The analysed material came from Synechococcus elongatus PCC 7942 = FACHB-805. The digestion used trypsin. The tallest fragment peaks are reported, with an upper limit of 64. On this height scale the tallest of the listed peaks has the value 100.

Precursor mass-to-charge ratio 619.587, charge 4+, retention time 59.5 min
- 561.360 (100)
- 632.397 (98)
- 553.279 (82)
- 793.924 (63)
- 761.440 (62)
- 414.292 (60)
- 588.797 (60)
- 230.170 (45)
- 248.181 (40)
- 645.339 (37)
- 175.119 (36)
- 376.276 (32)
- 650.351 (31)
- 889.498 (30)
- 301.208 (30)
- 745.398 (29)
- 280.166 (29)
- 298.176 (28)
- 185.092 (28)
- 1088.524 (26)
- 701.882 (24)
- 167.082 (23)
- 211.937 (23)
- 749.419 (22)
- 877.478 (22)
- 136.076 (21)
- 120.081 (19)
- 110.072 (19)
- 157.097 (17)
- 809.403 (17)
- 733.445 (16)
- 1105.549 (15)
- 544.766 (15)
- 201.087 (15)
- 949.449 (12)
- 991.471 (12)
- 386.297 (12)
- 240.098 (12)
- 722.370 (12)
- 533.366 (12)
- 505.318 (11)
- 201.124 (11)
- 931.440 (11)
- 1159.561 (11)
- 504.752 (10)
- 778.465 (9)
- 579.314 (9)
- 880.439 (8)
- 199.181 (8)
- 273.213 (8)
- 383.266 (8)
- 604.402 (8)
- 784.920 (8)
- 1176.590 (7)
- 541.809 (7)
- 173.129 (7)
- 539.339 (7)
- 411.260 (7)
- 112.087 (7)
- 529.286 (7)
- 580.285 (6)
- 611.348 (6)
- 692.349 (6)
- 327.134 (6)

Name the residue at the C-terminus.
The residue is arginine (R).

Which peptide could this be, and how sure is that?
  [TMT6plex]-ALFAEQPSLIAPGGNAYTNRR: 99%

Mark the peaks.
imm(R-NH3) (112.087), imm(F) (120.081), imm(Y) (136.076), int(PS-CO) (157.097), int(PS-H2O) (167.082), int(SL-CO) (173.129), y1 (175.119), int(PS) (185.092), int(AE) (201.087), int(SL) (201.124), tag ion (230.170), a1 (273.213), int(PSL-H2O) (280.166), int(PSL) (298.176), b1 (301.208), a2 (386.297), int(PSLI) (411.260), b2 (414.292), y9 2+ (504.752), y4-NH3 (529.286), a3 (533.366), y10-NH3 2+ (544.766), y10 2+ (553.279), b3 (561.360), y11-NH3 2+ (580.285), y11 2+ (588.797), a4 (604.402), b4 (632.397), y12 2+ (645.339), y5-NH3 (692.349), y13 2+ (701.882), a5 (733.445), y14 2+ (745.398), b5 (761.440), y15-H2O 2+ (784.920), y15 2+ (793.924), b6 (889.498), y9-NH3 (991.471), y10-NH3 (1088.524), y10 (1105.549), y11-NH3 (1159.561), y11 (1176.590)

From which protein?
C-phycocyanin beta subunit (cpcB1, P06539), residues 59 to 79.